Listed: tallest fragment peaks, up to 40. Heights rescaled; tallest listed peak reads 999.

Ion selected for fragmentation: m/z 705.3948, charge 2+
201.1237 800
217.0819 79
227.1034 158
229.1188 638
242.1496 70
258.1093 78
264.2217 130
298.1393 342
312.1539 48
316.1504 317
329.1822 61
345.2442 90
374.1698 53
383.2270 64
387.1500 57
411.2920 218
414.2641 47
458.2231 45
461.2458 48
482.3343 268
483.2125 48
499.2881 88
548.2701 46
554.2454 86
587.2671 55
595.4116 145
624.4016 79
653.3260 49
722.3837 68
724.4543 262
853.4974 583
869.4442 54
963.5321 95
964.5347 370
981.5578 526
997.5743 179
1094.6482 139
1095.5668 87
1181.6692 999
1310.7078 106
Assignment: VESLQEEIAFLK[+4.0251] (99%)
Elemental formula: C64H100[2H]4N14O21 | Calculated monoisotopic mass: 1408.7752 Da | Matched intensity: 82% | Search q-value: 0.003
Peak identities: a(2) 201.1237, int ES 217.0819, b(2) 229.1188, int LQ 242.1496, int QE 258.1093, y(2) 264.2217, b(3)-18 298.1393, b(3) 316.1504, int SLQ 329.1822, int QEE 387.1500, y(3) 411.2920, int ESLQ 458.2231, int EIAF 461.2458, y(4) 482.3343, y(5) 595.4116, y(6) 724.4543, y(7) 853.4974, y(8)-17 964.5347, y(8) 981.5578, y(9) 1094.6482, y(10) 1181.6692, y(11) 1310.7078

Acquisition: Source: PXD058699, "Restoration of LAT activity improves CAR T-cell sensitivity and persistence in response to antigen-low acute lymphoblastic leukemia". Derived from Homo sapiens. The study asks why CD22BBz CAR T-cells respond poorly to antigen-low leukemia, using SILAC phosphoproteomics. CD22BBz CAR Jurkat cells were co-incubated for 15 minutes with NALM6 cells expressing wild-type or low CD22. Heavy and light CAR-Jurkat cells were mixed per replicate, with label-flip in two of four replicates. The digesting enzyme was trypsin. For these measurements the instrument was Q Exactive HF-X. These are deconvoluted peaks, so an ion of higher charge, the precursor included, can appear at its 1+ m/z.